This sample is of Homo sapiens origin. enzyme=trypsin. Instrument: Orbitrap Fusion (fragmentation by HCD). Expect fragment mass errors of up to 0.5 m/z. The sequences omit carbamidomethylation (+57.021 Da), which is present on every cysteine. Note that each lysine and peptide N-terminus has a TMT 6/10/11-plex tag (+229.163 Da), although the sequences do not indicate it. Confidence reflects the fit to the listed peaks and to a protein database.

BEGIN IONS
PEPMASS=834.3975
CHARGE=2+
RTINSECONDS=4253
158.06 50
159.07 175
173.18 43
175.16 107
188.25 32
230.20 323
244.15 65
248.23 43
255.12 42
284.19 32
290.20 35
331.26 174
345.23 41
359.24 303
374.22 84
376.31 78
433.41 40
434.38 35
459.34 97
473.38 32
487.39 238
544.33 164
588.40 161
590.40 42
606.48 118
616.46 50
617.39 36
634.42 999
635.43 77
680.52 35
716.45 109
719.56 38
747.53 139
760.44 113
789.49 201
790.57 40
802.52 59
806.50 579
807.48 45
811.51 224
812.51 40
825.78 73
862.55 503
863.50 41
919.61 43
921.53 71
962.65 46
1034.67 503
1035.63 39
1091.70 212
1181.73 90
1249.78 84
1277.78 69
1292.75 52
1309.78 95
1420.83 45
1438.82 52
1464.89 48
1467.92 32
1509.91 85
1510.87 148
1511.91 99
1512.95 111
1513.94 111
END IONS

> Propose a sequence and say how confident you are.
EQFLDGDGWTS[+27.9949]R
Posterior probability: 85%

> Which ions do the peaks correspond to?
[(158.06, "y1-NH3"), (159.07, "immonium W"), (175.16, "y1"), (290.20, "y2"), (331.26, "a1"), (359.24, "b1"), (374.22, "y3-NH3"), (459.34, "a2"), (487.39, "b2"), (606.48, "a3"), (634.42, "y5 or b3"), (719.56, "a4"), (747.53, "b4"), (789.49, "y7-NH3"), (790.57, "y7-NH3 M+1"), (806.50, "y7"), (807.48, "y7 M+1"), (862.55, "b5"), (863.50, "b5 M+1"), (919.61, "b6"), (921.53, "y8"), (1034.67, "y9 or b7"), (1091.70, "b8"), (1181.73, "y10"), (1249.78, "a9"), (1277.78, "b9"), (1292.75, "y11-NH3"), (1309.78, "y11")]

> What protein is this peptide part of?
Calreticulin (CALR, P27797), residues 25 to 36.